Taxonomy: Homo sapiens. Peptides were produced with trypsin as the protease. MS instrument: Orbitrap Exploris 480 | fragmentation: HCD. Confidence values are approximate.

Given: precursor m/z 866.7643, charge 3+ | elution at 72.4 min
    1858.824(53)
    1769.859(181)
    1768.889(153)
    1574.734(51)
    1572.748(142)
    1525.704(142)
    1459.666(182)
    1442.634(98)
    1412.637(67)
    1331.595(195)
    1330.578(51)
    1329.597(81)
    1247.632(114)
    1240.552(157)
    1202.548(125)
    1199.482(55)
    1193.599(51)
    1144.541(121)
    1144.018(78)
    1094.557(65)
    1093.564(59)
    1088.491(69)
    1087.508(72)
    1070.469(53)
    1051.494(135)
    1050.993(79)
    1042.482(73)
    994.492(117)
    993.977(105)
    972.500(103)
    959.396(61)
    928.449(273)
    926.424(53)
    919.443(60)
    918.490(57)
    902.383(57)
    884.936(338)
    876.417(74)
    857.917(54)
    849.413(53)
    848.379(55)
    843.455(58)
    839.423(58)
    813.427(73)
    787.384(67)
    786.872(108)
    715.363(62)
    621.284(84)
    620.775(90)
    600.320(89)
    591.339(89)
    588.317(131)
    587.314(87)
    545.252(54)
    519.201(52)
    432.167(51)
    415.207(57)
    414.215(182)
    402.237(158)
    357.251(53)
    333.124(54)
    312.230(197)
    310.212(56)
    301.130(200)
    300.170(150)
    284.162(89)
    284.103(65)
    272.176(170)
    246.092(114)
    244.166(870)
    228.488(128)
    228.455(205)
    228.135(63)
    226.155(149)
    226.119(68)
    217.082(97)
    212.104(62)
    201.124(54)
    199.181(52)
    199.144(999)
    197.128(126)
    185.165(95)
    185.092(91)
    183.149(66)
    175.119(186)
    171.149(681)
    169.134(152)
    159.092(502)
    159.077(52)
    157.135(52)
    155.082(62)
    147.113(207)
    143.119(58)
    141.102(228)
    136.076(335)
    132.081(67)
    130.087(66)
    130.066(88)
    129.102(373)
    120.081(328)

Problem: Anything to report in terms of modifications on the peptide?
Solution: Modifications to report: none.

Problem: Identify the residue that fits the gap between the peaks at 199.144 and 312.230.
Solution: The residue matching the gap of 113.086 is leucine or isoleucine (L/I), residue mass 113.084.

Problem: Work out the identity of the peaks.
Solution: y1+ = 147.113, y2+ = 244.166, y3+ = 357.251, y6+ = 715.363, y7+ = 843.455, y8+ = 972.500, y9+ = 1087.508, y10+ = 1202.548, y11+ = 1331.595, y12+ = 1459.666, y13+ = 1572.748, y13++ = 786.872, y15+ = 1768.889, y15++ = 884.936, y16++ = 928.449, y17++ = 993.977, y18++ = 1050.993, y19++ = 1144.018, b2+ = 199.144, b3+ = 312.230, y1-H2O+ = 129.102, y1-NH3+ = 130.087, y2-H2O+ = 226.155, y12-NH3+ = 1442.634, y15-NH3++ = 876.417, y16-H2O++ = 919.443, y18-NH3++ = 1042.482, a2+ = 171.149, internal-PV-CO = 169.134, internal-SP = 185.092, internal-PV = 197.128, internal-NI = 228.135, internal-NM = 246.092, internal-IW-CO = 272.176, internal-SPV = 284.162, internal-IW = 300.170, internal-WN = 301.130, internal-PVL = 310.212, internal-NMS = 333.124, internal-IWN = 414.215, internal-WNMS = 519.201, internal-IWNM = 545.252, imm(W) = 159.092, y18++ M+1 = 1051.494

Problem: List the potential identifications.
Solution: VVIWNMSPVLQEDDEKDENIPK, probability 0.99

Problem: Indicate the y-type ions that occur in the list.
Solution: y1, y2, y3, y6, y7, y8, y9, y10, y11, y12, y13, y15, y16, y17, y18 and y19.

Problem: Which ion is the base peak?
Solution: The peak at m/z 199.144 belongs to b2+, i.e. the first 2 residues (VV), charge 1+.

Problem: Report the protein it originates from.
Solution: Protein HIRA (HIRA, P54198), residues 40 to 61.

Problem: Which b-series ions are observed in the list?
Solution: b2 and b3.